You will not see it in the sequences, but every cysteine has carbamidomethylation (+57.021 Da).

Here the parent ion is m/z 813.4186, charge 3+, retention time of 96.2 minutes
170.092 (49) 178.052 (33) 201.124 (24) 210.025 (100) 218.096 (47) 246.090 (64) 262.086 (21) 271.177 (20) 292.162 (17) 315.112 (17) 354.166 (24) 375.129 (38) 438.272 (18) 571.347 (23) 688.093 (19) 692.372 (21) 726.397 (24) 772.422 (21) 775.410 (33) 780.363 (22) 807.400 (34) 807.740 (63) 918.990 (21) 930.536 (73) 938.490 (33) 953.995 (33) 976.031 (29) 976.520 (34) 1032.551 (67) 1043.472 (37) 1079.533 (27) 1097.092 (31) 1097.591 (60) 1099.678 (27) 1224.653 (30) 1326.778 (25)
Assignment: NMEINKEELLGTKEIEEYKK
Probability correct: 0.90
Calculated mass: 2437.2410 Da | Mass error: -2.9 ppm | Explained intensity: 42% | Bond coverage: 8 of 19 | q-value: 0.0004 | From protein: Small ribosomal subunit protein mS35 (MRPS35, P82673) | Species: Homo sapiens
Peak assignments: 438.272 (y3), 938.490 (y7), 1224.653 (y10), 918.990 (y15^2), 976.031 (y16^2), 1032.551 (y17^2), 1097.092 (y18^2), 775.410 (y19^3), 246.090 (b2), 375.129 (b3), 218.096 (a2), 807.740 (precursor-17^3), 1097.591 (y18^2 isotope)

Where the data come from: The study's record names Homo sapiens and Mus musculus. Digestion was done with trypsin. Instrument = Q Exactive.